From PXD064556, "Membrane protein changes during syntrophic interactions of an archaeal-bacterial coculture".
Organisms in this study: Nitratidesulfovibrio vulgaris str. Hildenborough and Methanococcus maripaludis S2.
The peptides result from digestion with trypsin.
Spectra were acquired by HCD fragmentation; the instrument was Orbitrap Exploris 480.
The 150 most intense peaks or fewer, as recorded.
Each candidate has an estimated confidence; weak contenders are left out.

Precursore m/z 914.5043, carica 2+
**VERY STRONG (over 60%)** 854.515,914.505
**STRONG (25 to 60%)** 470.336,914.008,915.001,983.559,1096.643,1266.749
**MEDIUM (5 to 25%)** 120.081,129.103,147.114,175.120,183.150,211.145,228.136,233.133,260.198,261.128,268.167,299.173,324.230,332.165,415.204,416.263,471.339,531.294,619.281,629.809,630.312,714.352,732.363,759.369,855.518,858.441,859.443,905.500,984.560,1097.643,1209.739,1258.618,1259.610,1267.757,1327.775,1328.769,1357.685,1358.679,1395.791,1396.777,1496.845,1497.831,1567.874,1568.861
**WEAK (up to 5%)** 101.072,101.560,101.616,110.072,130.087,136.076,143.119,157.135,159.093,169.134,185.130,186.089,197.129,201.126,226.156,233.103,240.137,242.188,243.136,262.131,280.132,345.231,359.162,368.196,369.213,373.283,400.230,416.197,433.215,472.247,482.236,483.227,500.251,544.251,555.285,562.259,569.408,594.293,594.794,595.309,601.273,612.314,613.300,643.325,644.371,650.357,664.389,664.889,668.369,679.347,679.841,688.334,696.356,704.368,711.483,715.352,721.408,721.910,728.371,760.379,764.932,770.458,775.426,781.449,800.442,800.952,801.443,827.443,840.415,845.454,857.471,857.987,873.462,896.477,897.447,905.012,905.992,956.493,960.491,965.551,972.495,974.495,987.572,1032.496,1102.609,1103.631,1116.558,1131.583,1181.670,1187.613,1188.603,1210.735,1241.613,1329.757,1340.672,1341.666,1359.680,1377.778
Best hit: M(+15.99)LATEGLLEPLLDAGIR (confident)
Error: +7.0 ppm
Bonds covered: 13 of 16
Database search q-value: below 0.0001
Protein match: Aconitate hydratase A (DVU_1064, Q72D65)
Species: Nitratidesulfovibrio vulgaris
Measured neutral mass: 1826.994 Da
Fragment matches:
914.505 prec²⁺
854.515 y8
1096.643 y10
1266.749 y12
915.001 prec²⁺ 13C
983.559 y9
261.128 b2
332.165 b3
1496.845 y14
233.133 a2
416.263 y4
211.145 internal PL
1395.791 y13
1267.757 y12 13C
1097.643 y10 13C
855.518 y8 13C
1209.739 y11
984.560 y9 13C
1567.874 y15
324.230 internal PLL
905.500 prec-H2O²⁺
714.352 b7-H2O
183.150 internal PL-CO
175.120 y1
531.294 y5
732.363 b7
415.204 b4-H2O
268.167 b3-CH4SO
619.281 b6
197.129 b2-CH4SO
433.215 b4
544.251 b5-H2O
704.368 a7
827.443 b8-H2O
601.273 b6-H2O
1210.735 y11 13C
845.454 b8
965.551 y9-H2O
668.369 b7-CH4SO
644.371 y6
555.285 b6-CH4SO
562.259 b5
974.495 b9
956.493 b9-H2O
1377.778 y13-H2O
369.213 b4-CH4SO
781.449 b8-CH4SO
185.130 internal LA
345.231 y3
243.136 internal LE
715.352 b7-H2O 13C
775.426 y15-H2O²⁺
262.131 b2 13C
157.135 internal LA-CO